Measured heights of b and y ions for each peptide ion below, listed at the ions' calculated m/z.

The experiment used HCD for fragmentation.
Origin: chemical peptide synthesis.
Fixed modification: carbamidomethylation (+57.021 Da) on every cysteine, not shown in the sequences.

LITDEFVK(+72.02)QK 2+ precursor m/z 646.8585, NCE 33
147.113 → 10 "y1"
227.175 → 31 "b2"
275.171 → 8 "y2"
328.223 → 4 "b3"
475.287 → 47 "y3"
574.356 → 24 "y4"
721.424 → 20 "y5"
850.467 → 25 "y6"
965.494 → 26 "y7"
1066.542 → 100 "y8"
1179.626 → 7 "y9"

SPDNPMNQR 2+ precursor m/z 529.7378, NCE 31
175.119 → 100 "y1"
185.092 → 21 "b2"
300.119 → 20 "b3"
303.178 → 4 "y2"
323.160 → 22 "y5++"
380.182 → 3 "y6++"
414.162 → 12 "b4"
417.220 → 26 "y3"
486.222 → 37 "y8++"
548.261 → 7 "y4"
642.255 → 2 "b6"
645.314 → 93 "y5"
756.298 → 4 "b7"
759.357 → 32 "y6"
874.384 → 40 "y7"
884.357 → 3 "b8"
971.436 → 1 "y8"

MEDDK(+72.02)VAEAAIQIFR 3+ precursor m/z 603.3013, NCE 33
175.119 → 59 "y1"
261.090 → 14 "b2"
322.187 → 27 "y2"
338.711 → 15 "y5++"
376.117 → 5 "b3"
395.668 → 14 "b6++"
431.187 → 34 "b7++"
435.271 → 52 "y3"
491.144 → 10 "b4"
531.226 → 7 "b9++"
563.330 → 97 "y4"
676.414 → 100 "y5"
691.260 → 45 "b5"
747.451 → 84 "y6"
790.329 → 31 "b6"
818.488 → 85 "y7"
861.366 → 25 "b7"
947.531 → 55 "y8"
990.408 → 21 "b8"
1018.568 → 35 "y9"
1132.483 → 9 "b10"

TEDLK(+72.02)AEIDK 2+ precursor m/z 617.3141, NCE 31
147.113 → 51 "y1"
231.098 → 100 "b2"
262.140 → 50 "y2"
288.155 → 4 "y5++"
330.166 → 16 "b5++"
346.124 → 52 "b3"
388.213 → 12 "y6++"
430.206 → 7 "b7++"
444.755 → 7 "y7++"
459.209 → 15 "b4"
504.266 → 28 "y4"
544.261 → 49 "b9++"
575.304 → 68 "y5"
659.325 → 2 "b5"
730.362 → 4 "b6"
775.420 → 41 "y6"
888.504 → 21 "y7"
1003.531 → 91 "y8"
1132.573 → 7 "y9"

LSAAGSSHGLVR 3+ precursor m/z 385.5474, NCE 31
175.119 → 13 "y1"
201.123 → 100 "b2"
274.187 → 1 "y2"
291.180 → 3 "y5++"
334.696 → 1 "y6++"
387.271 → 1 "y3"
406.722 → 7 "y8++"
441.227 → 1 "b10++"
442.241 → 10 "y9++"
444.293 → 5 "y4"
477.759 → 9 "y10++"
487.251 → 1 "b6"
490.762 → 1 "b11++"
521.275 → 8 "y11++"
574.283 → 1 "b7"
581.352 → 4 "y5"
668.384 → 3 "y6"
755.416 → 2 "y7"
812.437 → 4 "y8"
883.474 → 3 "y9"
954.512 → 1 "y10"

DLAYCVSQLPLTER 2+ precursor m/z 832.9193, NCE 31
175.119 → 53 "y1"
229.118 → 80 "b2"
300.155 → 69 "b3"
405.209 → 8 "y3"
463.219 → 10 "b4"
518.293 → 6 "y4"
521.798 → 1 "y9++"
601.814 → 2 "y10++"
615.346 → 85 "y5"
623.249 → 8 "b5"
722.318 → 5 "b6"
728.430 → 25 "y6"
856.489 → 19 "y7"
943.521 → 100 "y8"
1042.589 → 43 "y9"
1147.545 → 2 "b10"
1202.620 → 54 "y10"
1365.683 → 25 "y11"
1436.720 → 4 "y12"

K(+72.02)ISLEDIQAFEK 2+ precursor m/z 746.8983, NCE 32
147.113 → 12 "y1"
276.155 → 8 "y2"
314.207 → 48 "b2"
401.239 → 34 "b3"
423.224 → 19 "y3"
494.261 → 24 "y4"
500.271 → 1 "b8++"
514.324 → 4 "b4"
609.324 → 1 "b10++"
622.320 → 16 "y5"
643.366 → 3 "b5"
735.404 → 18 "y6"
758.393 → 4 "b6"
850.430 → 16 "y7"
871.477 → 2 "b7"
979.473 → 20 "y8"
999.536 → 1 "b8"
1070.573 → 1 "b9"
1092.557 → 17 "y9"
1179.589 → 100 "y10"
1217.641 → 1 "b10"
1292.673 → 11 "y11"

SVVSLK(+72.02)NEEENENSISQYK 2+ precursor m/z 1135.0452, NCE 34
147.113 → 17 "y1"
187.108 → 93 "b2"
286.176 → 18 "b3"
310.176 → 41 "y2"
373.208 → 21 "b4"
438.235 → 20 "y3"
486.292 → 12 "b5"
525.267 → 100 "y4"
638.351 → 19 "y5"
686.408 → 10 "b6"
725.383 → 25 "y6"
839.426 → 38 "y7"
929.494 → 14 "b8"
968.468 → 19 "y8"
1082.511 → 37 "y9"
1211.554 → 26 "y10"
1340.596 → 40 "y11"
1469.639 → 25 "y12"
1583.682 → 49 "y13"
1783.798 → 16 "y14"

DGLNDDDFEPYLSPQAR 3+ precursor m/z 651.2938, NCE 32
173.056 → 6 "b2"
175.119 → 48 "y1"
236.137 → 15 "y4++"
246.156 → 3 "y2"
279.653 → 3 "y5++"
286.140 → 17 "b3"
336.195 → 1 "y6++"
400.183 → 12 "b4"
466.253 → 30 "y8++"
471.267 → 57 "y4"
515.210 → 8 "b5"
558.299 → 100 "y5"
604.309 → 1 "y10++"
630.237 → 4 "b6"
671.383 → 87 "y6"
745.263 → 11 "b7"
834.447 → 28 "y7"
890.413 → 5 "y15++"
892.332 → 6 "b8"
931.500 → 55 "y8"
1021.375 → 10 "b9"
1060.542 → 2 "y9"
1118.427 → 3 "b10"
1207.611 → 1 "y10"
1281.491 → 2 "b11"
1322.638 → 1 "y11"
1394.575 → 1 "b12"